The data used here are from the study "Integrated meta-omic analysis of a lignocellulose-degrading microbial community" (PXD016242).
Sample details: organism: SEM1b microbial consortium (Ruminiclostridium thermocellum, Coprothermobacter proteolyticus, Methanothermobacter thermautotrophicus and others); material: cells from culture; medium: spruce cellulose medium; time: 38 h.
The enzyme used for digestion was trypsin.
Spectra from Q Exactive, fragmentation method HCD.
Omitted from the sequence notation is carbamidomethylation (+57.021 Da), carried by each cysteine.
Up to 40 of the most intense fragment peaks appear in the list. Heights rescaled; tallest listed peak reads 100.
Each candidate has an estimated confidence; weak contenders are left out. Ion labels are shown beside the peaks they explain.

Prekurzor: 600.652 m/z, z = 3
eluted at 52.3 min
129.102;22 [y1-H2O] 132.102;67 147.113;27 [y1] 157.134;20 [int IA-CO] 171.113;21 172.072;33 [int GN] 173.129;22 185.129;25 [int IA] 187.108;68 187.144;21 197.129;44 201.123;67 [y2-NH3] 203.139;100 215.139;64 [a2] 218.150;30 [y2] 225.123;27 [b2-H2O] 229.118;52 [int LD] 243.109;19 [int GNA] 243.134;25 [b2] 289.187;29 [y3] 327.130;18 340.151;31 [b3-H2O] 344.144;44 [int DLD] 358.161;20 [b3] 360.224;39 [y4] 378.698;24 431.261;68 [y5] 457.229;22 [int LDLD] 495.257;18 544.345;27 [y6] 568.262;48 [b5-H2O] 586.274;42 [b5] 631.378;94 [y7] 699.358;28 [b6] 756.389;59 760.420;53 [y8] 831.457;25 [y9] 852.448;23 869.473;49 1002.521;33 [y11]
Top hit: ELDLDIVGNAESIAAAAK, confident
Modifications: none; Chemical formula: C77H130N20O29; Calculated mass: 1798.9313 Da; Explained intensity: 66%; Backbone bonds with an ion: 14 of 17; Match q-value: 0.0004; Taxon: Methanothermobacter thermautotrophicus; Neutral mass: 1798.934 Da; Order not fixed by the main ion series: E1-L2, L4-D5, G8-N9